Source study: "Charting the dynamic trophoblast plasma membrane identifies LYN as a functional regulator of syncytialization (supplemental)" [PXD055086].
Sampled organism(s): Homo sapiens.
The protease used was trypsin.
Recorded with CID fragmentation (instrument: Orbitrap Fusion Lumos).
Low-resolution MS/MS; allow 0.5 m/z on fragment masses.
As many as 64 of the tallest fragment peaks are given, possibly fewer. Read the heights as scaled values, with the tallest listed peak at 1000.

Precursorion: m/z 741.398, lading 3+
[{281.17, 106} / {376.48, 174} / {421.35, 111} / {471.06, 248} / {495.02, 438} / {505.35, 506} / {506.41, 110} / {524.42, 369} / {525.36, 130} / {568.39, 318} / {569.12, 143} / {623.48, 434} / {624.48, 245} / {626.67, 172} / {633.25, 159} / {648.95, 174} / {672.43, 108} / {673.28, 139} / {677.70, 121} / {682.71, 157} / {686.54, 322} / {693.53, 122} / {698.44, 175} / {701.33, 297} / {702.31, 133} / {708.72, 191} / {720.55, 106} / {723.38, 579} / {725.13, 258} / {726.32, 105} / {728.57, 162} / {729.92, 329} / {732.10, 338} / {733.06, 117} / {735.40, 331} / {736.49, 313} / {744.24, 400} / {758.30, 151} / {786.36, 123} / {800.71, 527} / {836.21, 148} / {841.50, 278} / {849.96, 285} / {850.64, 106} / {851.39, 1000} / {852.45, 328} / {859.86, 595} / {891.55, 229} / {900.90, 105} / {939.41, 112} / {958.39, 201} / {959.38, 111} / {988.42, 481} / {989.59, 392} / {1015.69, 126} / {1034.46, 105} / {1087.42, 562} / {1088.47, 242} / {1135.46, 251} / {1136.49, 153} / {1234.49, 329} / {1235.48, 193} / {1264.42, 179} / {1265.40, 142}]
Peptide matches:
* [+229.1629]-FQPVGTVEFHDLVTFTR [99%]
Mods: a TMT 6/10/11-plex tag on the N-terminus
Molecular formula: C101[13C]4H157N24[15N]O28
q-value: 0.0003
Protein: Immunoglobulin superfamily member 3 (IGSF3, O75054)
Residues: 584-600
Species: Homo sapiens
Interpreted peaks:
495.02  y8(2+)
505.35  b2
506.41  b2 13C
524.42  y4
525.36  y4 13C
568.39  y9(2+)
623.48  y5
633.25  y10(2+)
673.28  y11-H2O(2+) or a4
682.71  y11(2+)
686.54  b10(2+)
701.33  b4
702.31  b4 13C
735.40  p-H2O(3+)
744.24  b11(2+)
758.30  b5
800.71  b12(2+)
849.96  b13(2+)
851.39  y7
852.45  y7 13C
859.86  y15(2+)
891.55  b14-H2O(2+)
900.90  b14(2+)
958.39  b7
959.38  b7 13C
988.42  y8
1015.69  b16-H2O(2+)
1087.42  b8
1088.47  b8 13C
1135.46  y9
1136.49  y9 13C
1234.49  b9
1235.48  b9 13C
1264.42  y10
1265.40  y10 13C